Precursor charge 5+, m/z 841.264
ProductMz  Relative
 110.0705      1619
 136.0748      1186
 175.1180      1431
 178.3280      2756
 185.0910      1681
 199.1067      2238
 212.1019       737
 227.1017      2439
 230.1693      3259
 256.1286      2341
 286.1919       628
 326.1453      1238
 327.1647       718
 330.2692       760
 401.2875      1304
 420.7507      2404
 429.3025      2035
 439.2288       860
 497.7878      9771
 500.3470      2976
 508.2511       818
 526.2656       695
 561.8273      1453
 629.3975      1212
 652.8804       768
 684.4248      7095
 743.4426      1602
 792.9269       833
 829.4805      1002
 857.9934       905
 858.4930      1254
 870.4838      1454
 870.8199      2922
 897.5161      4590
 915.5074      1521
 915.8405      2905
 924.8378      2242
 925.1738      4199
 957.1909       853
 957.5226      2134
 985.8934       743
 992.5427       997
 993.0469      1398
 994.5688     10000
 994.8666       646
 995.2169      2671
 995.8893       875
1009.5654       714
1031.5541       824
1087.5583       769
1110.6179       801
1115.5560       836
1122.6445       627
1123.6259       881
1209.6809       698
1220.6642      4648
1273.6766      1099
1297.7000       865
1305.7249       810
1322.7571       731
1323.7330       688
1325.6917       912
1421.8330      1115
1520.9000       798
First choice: [+42.0106]-AAAAK[+229.1629]PNNLSLVVHGPGDLRLENYPIPEPGPNEVLLR - 0.99
Elemental formula: C186[13C]4H306N51[15N]O55
Monoisotopic mass: 4201.2851 Da
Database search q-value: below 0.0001
Protein match: Sorbitol dehydrogenase (SORD, Q00796)
Precursor neutral mass: 4201.284 Da
Ions assigned: [(175.1180, "y1"), (401.2875, "y3"), (629.3975, "y5"), (743.4426, "y6"), (420.7507, "y7^2+"), (897.5161, "y8"), (994.5688, "y9"), (497.7878, "y9^2+"), (1220.6642, "y11"), (185.0910, "b2"), (256.1286, "b3"), (327.1647, "b4"), (684.4248, "b5"), (1009.5654, "b8"), (1122.6445, "b9"), (561.8273, "b9^2+"), (1209.6809, "b10"), (1322.7571, "b11"), (1421.8330, "b12"), (1520.9000, "b13"), (829.4805, "b14^2+"), (857.9934, "b15^2+"), (992.5427, "b18^2+"), (870.4838, "b23^3+"), (924.8378, "b24^3+"), (957.1909, "b25^3+"), (652.8804, "b11-18^2+"), (199.1067, "int. PE-28"), (212.1019, "int. PN"), (227.1017, "int. PE"), (326.1453, "int. PNN"), (429.3025, "int. AK[+229.1629]"), (439.2288, "int. PNNL"), (526.2656, "int. PNNLS"), (110.0705, "immonium H"), (136.0748, "immonium Y"), (230.1693, "tag ion"), (858.4930, "b15^2+ 13C"), (870.8199, "b23^3+ 13C"), (925.1738, "b24^3+ 13C"), (957.5226, "b25^3+ 13C"), (993.0469, "b18^2+ 13C")]

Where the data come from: The material is from Homo sapiens. Recorded for this sample: material: cultured cells. The digestion used trypsin. The peptide ions were fragmented by HCD; the mass spectrometer was Orbitrap Fusion Lumos.